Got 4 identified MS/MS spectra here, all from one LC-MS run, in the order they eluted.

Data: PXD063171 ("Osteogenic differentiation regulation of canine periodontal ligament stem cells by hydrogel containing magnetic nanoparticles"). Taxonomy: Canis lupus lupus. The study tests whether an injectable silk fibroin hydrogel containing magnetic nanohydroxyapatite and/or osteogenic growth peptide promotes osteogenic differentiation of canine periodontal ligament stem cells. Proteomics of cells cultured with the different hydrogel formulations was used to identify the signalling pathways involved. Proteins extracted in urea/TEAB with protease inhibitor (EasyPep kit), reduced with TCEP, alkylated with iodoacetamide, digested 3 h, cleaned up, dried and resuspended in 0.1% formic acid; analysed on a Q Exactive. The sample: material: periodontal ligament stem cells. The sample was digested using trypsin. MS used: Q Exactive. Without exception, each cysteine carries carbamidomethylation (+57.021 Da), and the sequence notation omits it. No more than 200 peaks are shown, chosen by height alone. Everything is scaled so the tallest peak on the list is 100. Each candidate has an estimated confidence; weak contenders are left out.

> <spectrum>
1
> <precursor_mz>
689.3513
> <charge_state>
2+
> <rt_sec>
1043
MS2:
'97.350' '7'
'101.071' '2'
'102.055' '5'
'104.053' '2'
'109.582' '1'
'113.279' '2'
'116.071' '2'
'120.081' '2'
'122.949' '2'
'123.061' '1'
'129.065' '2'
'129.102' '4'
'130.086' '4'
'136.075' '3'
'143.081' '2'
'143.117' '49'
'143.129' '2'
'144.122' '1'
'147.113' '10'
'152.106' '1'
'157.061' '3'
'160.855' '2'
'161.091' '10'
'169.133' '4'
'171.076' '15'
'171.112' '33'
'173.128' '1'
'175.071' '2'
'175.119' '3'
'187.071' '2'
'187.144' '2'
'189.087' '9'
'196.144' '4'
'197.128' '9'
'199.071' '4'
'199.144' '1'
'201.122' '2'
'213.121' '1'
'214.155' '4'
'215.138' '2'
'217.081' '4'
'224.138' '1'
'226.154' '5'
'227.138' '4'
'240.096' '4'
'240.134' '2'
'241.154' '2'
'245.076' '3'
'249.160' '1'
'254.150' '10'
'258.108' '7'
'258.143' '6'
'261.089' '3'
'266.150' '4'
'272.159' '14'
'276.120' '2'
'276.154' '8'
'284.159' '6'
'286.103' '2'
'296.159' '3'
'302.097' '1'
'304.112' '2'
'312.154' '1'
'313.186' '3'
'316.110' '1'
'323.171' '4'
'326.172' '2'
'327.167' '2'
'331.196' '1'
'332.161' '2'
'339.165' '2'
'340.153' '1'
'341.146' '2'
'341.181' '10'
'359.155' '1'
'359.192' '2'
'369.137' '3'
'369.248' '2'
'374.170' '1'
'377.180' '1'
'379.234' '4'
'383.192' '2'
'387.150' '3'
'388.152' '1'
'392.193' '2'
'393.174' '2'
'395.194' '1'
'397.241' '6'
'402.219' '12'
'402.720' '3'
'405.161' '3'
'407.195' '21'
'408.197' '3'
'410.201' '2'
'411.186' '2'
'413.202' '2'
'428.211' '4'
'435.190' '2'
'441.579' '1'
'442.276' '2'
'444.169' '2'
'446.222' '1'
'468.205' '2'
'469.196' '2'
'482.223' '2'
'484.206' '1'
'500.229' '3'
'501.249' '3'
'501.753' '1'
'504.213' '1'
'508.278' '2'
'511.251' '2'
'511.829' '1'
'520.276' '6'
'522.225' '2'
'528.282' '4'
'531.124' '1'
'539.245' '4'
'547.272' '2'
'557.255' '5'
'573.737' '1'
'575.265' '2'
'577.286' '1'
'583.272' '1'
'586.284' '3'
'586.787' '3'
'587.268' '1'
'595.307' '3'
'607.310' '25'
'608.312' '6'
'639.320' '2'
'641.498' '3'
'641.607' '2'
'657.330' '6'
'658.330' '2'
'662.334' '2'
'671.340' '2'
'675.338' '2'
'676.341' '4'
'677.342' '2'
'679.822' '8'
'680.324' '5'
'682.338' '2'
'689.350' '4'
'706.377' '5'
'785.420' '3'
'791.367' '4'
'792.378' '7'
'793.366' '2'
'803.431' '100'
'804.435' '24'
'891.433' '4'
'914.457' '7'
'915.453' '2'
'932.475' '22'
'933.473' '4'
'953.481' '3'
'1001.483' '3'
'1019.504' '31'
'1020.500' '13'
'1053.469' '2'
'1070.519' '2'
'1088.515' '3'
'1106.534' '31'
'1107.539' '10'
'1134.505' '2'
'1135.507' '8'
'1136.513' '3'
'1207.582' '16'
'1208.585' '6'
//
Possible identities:
1. GLTSSEPVSIMEK [confident, 99%]
Precursor error: +1.7 ppm; Explained intensity: 73%; Bond coverage: 11 of 12
Peak labels: {"102.055": "immonium E", "104.053": "immonium M", "129.102": "y1-H2O", "130.086": "y1-NH3", "143.117": "a2", "144.122": "a2 M+1", "147.113": "y1", "157.061": "int. SS-H2O", "161.091": "int. TS-CO", "169.133": "int. PV-CO", "171.076": "int. TS-H2O", "171.112": "b2", "173.128": "int. SI-CO", "175.071": "int. SS", "187.144": "int. LT-CO", "189.087": "int. TS", "197.128": "int. PV", "199.071": "int. SE-H2O", "201.122": "int. SI", "215.138": "int. LT", "217.081": "int. SE", "254.150": "b3-H2O", "258.108": "int. TSS-H2O", "258.143": "y2-H2O", "261.089": "int. ME", "266.150": "int. PVS-H2O", "272.159": "b3", "276.120": "int. TSS", "276.154": "y2", "284.159": "int. PVS", "286.103": "int. SSE-H2O", "304.112": "int. SSE", "326.172": "int. EPV", "331.196": "a4", "332.161": "int. SIM", "341.181": "b4-H2O", "359.192": "b4", "374.170": "int. IME", "397.241": "int. PVSI", "402.219": "y7++", "402.720": "y7++ M+1", "405.161": "int. TSSE", "407.195": "y3", "408.197": "y3 M+1", "413.202": "int. SEPV", "428.211": "b5-H2O", "446.222": "b5", "501.249": "y9-H2O++", "501.753": "y9-H2O++ M+1", "520.276": "y4", "528.282": "int. PVSIM", "547.272": "a6", "557.255": "b6-H2O", "575.265": "b6", "607.310": "y5", "608.312": "y5 M+1", "689.350": "parent++", "706.377": "y6", "785.420": "y7-H2O", "803.431": "y7", "804.435": "y7 M+1", "914.457": "y8-H2O", "915.453": "y8-H2O M+1", "932.475": "y8", "933.473": "y8 M+1", "1019.504": "y9", "1020.500": "y9 M+1", "1106.534": "y10", "1107.539": "y10 M+1", "1207.582": "y11", "1208.585": "y11 M+1"}

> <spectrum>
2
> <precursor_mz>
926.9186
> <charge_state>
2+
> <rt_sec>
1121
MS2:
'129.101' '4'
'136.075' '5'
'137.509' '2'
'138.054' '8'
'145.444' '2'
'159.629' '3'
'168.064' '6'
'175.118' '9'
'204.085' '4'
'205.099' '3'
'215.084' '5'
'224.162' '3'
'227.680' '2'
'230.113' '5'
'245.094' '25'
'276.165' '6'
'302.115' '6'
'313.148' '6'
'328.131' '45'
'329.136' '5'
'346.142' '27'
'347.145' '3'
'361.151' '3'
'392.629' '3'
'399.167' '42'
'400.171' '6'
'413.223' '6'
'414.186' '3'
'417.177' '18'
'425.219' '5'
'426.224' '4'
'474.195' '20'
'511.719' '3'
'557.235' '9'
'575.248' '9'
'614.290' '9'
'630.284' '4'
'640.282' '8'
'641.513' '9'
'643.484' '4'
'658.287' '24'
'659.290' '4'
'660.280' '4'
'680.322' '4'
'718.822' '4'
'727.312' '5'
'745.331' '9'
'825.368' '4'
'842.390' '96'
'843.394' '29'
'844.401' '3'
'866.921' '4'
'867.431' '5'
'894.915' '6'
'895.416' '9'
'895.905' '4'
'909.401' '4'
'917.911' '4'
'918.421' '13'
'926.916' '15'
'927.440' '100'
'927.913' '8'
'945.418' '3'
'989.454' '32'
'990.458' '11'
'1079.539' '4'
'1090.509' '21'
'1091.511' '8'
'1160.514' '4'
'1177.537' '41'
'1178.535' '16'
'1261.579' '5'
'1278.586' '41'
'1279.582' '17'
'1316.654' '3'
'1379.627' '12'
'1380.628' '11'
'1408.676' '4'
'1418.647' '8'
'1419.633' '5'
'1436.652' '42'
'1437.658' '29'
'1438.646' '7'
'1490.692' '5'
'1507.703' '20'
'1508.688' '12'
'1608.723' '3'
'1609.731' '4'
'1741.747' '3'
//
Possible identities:
1. (+42.01)-AMTAGTTSTFPMSNHTR [confident, 99%]
Precursor error: -0.9 ppm; Explained intensity: 71%; Bond coverage: 14 of 16; Protein's organism: Canis lupus
Peak labels: {"175.118": "y1", "230.113": "int. TAG", "245.094": "b2", "276.165": "y2", "328.131": "b3-H2O", "329.136": "b3-H2O M+1", "346.142": "b3", "347.145": "b3 M+1", "361.151": "int. MTAG", "399.167": "b4-H2O", "400.171": "b4-H2O M+1", "413.223": "y3", "417.177": "b4", "474.195": "b5", "557.235": "b6-H2O", "575.248": "b6", "614.290": "y5", "658.287": "b7-H2O", "659.290": "b7-H2O M+1", "718.822": "y13++", "745.331": "y6", "825.368": "y7-NH3", "842.390": "y7", "843.394": "y7 M+1", "844.401": "y7 M+2", "917.911": "parent-H2O++", "926.916": "parent++", "989.454": "y8", "990.458": "y8 M+1", "1090.509": "y9", "1091.511": "y9 M+1", "1160.514": "y10-NH3", "1177.537": "y10", "1178.535": "y10 M+1", "1278.586": "y11", "1279.582": "y11 M+1", "1379.627": "y12", "1380.628": "y12 M+1", "1418.647": "y13-H2O", "1419.633": "y13-NH3", "1436.652": "y13", "1437.658": "y13 M+1", "1507.703": "y14", "1608.723": "y15", "1609.731": "y15 M+1"}

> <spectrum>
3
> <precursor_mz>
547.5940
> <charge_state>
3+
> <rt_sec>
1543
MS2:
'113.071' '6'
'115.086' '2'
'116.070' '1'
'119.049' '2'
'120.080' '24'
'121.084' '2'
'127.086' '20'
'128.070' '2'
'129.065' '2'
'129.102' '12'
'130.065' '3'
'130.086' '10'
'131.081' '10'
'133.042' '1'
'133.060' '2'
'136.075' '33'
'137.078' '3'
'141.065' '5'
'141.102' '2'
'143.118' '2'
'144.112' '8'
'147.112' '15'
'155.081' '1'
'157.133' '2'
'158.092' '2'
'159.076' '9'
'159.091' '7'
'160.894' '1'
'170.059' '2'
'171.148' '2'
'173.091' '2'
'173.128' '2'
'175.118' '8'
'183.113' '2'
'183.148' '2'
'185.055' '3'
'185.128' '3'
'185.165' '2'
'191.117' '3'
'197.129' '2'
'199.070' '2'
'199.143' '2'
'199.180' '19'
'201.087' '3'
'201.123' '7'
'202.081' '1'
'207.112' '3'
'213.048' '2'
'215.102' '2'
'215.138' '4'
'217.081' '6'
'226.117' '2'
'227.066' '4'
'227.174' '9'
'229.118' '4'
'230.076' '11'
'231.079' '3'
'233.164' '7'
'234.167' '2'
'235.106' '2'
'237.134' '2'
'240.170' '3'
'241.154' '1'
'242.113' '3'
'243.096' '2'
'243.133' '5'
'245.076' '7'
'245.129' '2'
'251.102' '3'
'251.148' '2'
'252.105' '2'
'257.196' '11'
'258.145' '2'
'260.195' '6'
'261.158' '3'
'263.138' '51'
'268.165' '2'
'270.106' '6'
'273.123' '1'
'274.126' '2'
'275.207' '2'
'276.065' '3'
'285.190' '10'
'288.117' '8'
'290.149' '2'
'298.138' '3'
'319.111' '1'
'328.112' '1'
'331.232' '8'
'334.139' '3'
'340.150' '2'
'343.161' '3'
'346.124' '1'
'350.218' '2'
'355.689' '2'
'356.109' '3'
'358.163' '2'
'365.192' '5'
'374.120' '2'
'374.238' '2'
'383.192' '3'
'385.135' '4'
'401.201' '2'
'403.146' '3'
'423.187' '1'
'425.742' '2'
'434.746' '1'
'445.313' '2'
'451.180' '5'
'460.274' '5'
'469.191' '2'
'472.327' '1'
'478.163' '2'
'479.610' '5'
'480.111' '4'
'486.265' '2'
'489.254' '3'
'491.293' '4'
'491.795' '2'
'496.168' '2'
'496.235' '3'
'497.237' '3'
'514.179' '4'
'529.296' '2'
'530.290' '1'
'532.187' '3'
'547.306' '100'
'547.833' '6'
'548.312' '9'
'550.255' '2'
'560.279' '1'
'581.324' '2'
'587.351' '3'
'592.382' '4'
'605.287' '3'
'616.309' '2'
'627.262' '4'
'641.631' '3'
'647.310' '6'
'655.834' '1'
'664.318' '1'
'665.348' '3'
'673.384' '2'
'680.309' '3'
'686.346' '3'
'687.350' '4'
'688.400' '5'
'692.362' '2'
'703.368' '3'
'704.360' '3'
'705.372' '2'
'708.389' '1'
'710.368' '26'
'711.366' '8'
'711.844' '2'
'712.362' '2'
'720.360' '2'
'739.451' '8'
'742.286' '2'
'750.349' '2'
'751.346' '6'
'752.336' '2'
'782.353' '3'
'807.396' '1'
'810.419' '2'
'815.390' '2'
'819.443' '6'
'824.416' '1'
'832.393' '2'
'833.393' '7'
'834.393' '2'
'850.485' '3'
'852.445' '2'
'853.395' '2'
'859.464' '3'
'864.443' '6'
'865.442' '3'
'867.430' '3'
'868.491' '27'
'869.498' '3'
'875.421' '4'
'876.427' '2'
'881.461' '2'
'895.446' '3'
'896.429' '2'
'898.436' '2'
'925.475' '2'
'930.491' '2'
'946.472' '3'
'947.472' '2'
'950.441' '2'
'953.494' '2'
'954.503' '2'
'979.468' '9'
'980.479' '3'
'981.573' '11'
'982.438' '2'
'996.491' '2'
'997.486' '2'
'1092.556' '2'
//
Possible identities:
1. GTEDELDKYSENLK [confident, 99%]
Precursor error: +1.5 ppm; Explained intensity: 19%; Bond coverage: 9 of 13; Protein's organism: Canis lupus
Peak labels: {"129.102": "y1-H2O", "130.086": "y1-NH3", "131.081": "a2", "136.075": "immonium Y", "137.078": "immonium Y M+1", "141.065": "b2-H2O", "147.112": "y1", "159.076": "b2", "260.195": "y2", "270.106": "b3-H2O", "288.117": "b3", "328.112": "int. TED-H2O", "346.124": "int. TED", "356.109": "int. EDE-H2O", "374.120": "int. EDE", "374.238": "y3", "385.135": "b4-H2O", "403.146": "b4", "514.179": "b5-H2O", "532.187": "b5", "627.262": "b6-H2O", "742.286": "b7-H2O", "864.443": "y7-NH3", "865.442": "y7-NH3 M+1", "881.461": "y7", "979.468": "y8-NH3", "980.479": "y8-NH3 M+1", "996.491": "y8", "997.486": "y8 M+1", "1092.556": "y9-NH3"}
Likely co-fragmented peptide: ILEFFGLKK/2 at m/z 547.84, with b2 227.174, y2 275.207, y4 445.313, y5 592.382, y6 739.451, y7 868.491, y8 981.573

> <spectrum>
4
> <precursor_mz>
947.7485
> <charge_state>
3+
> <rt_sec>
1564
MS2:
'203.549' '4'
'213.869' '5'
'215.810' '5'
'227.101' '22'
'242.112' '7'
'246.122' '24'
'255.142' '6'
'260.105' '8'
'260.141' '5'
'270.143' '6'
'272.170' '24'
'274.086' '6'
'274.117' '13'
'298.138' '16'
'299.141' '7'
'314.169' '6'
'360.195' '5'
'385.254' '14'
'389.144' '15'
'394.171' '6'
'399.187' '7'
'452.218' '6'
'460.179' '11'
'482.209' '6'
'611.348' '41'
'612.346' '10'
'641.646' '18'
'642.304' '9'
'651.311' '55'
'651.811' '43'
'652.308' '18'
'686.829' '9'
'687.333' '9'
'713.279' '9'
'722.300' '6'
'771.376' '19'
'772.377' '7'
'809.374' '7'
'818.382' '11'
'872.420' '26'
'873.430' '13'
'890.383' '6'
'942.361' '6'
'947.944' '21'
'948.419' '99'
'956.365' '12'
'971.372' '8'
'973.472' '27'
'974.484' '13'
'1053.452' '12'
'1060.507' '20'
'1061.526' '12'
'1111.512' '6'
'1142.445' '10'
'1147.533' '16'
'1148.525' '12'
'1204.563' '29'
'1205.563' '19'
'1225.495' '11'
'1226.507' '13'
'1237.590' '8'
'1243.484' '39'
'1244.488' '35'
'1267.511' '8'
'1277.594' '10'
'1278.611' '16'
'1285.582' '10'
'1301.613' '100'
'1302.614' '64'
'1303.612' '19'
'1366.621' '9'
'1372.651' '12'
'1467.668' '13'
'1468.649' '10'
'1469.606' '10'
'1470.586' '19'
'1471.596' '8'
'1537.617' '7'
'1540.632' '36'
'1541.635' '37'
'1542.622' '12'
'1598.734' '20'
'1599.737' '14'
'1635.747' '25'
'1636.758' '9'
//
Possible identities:
1. SWDAACAGHWTPEAPGSSTTCPELPR [confident, 99%]
Precursor error: -1.6 ppm; Explained intensity: 67%; Bond coverage: 17 of 25; Protein's organism: Canis lupus
Peak labels: {"227.101": "int. PE", "242.112": "int. PGS", "246.122": "a2", "255.142": "y2-NH3", "272.170": "y2", "274.117": "b2", "298.138": "int. PEA", "299.141": "int. PEA M+1", "385.254": "y3", "389.144": "b3", "399.187": "int. TPEA", "460.179": "b4", "482.209": "int. GHWT", "611.348": "y5", "642.304": "y12-H2O++", "651.311": "y12++", "651.811": "y12++ M+1", "652.308": "y12++ M+2", "686.829": "y13++", "687.333": "y13++ M+1", "771.376": "y6", "772.377": "y6 M+1", "872.420": "y7", "873.430": "y7 M+1", "956.365": "b9", "973.472": "y8", "974.484": "y8 M+1", "1060.507": "y9", "1142.445": "b10", "1147.533": "y10", "1204.563": "y11", "1205.563": "y11 M+1", "1225.495": "b11-H2O", "1226.507": "b11-H2O M+1", "1243.484": "b11", "1244.488": "b11 M+1", "1301.613": "y12", "1302.614": "y12 M+1", "1303.612": "y12 M+2", "1372.651": "y13", "1469.606": "b13", "1540.632": "b14", "1541.635": "b14 M+1", "1598.734": "y15", "1599.737": "y15 M+1"}